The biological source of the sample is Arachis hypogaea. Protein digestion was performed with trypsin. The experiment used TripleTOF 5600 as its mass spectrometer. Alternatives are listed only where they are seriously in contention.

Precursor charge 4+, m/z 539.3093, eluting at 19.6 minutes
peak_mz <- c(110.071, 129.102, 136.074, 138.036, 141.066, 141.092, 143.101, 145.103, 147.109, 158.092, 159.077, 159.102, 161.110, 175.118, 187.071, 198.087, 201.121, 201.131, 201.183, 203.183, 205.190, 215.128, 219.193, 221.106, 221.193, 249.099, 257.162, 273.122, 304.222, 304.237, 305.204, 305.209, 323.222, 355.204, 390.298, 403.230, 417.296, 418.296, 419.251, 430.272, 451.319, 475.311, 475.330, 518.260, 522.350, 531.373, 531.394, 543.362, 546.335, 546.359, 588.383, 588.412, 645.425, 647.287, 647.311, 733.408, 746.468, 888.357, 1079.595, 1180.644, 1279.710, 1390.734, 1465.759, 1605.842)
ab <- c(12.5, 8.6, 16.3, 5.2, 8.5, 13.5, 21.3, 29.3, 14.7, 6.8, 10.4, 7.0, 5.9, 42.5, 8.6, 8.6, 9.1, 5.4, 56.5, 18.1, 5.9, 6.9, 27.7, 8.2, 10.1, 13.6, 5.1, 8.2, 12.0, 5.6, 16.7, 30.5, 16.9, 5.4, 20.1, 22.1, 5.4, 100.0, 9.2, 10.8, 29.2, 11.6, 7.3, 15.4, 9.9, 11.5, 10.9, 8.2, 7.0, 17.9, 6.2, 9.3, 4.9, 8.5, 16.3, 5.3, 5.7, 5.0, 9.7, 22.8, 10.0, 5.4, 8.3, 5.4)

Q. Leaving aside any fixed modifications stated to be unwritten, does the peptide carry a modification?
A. Yes - an iTRAQ 8-plex tag on the N-terminus and an iTRAQ 8-plex tag on K9.

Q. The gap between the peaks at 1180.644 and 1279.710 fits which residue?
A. That is a gap of 99.066, so it matches valine (V) (residue mass 99.068).

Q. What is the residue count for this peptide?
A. The peptide has 14 residues.

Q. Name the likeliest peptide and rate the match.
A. [iTRAQ8plex]-LLGTGEVTK[iTRAQ8plex]EDIDR - almost certain

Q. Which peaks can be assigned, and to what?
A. {"y1-NH3": 158.09, "y1": 175.12, "y2-NH3": 273.12, "a1": 390.30, "y3": 403.23, "b1": 418.30, "y4": 518.26, "b2": 531.37, "b3": 588.41, "y5": 647.31, "y10++": 733.41, "b5": 746.47, "y6": 1079.60, "y7": 1180.64, "y8": 1279.71, "y9-H2O": 1390.73, "y10": 1465.76, "y12-H2O": 1605.84}

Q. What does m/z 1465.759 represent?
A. The ion at m/z 1465.759 is y10, corresponding to the last 10 residues (GEVTKEDIDR), charge 1+.

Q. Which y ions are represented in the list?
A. y1, y3, y4, y5, y6, y7, y8 and y10.

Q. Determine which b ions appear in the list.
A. b1, b2, b3 and b5.

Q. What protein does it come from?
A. 2-oxoglutarate dehydrogenase, mitochondrial (Ahy_A04g017206, A0A445DAD3), residues 542 to 555.